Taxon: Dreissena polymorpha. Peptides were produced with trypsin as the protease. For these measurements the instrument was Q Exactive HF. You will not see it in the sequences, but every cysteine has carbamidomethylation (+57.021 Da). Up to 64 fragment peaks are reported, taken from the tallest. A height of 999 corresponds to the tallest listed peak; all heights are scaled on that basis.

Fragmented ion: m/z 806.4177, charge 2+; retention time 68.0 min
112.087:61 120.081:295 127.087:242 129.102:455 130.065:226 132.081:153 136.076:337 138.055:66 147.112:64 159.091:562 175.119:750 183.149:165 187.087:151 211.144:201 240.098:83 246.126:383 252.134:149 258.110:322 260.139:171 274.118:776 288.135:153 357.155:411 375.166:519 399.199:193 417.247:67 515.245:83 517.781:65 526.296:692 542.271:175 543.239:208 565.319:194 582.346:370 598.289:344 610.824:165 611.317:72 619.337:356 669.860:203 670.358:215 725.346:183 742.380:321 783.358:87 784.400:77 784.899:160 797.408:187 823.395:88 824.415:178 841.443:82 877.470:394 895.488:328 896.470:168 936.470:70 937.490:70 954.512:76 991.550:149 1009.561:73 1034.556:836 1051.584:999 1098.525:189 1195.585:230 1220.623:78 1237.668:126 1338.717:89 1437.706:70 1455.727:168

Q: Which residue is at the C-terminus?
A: Arginine (R)

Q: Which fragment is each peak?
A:
y1 +R 175.119
y5 582.346
y6 +C 742.380
y7 +V 841.443
y9 +PL 1051.584
y9++ 526.296
y10 +W 1237.668
y10++ 619.337
y11 +T 1338.717
y11++ 669.860
b2 +SW 274.118
b3 +T 375.166
b12 1437.706
y5-NH3 565.319
y6-NH3 725.346
y7-NH3 824.415
y8-NH3 937.490
y9-NH3 1034.556
y9-NH3++ 517.781
y10-NH3 1220.623
y10-NH3++ 610.824
b3-H2O 357.155
b4-H2O 543.239
a2 246.126
precursor-H2O++ 797.408
PL-CO internal 183.149
PL internal 211.144
PPG internal 252.134
WT-CO internal 260.139
WT internal 288.135
immonium R-NH3 112.087
immonium W 159.091
y11++ isotope 670.358

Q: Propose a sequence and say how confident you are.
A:
1. SWTWPLVCPPGRR | secure, 99%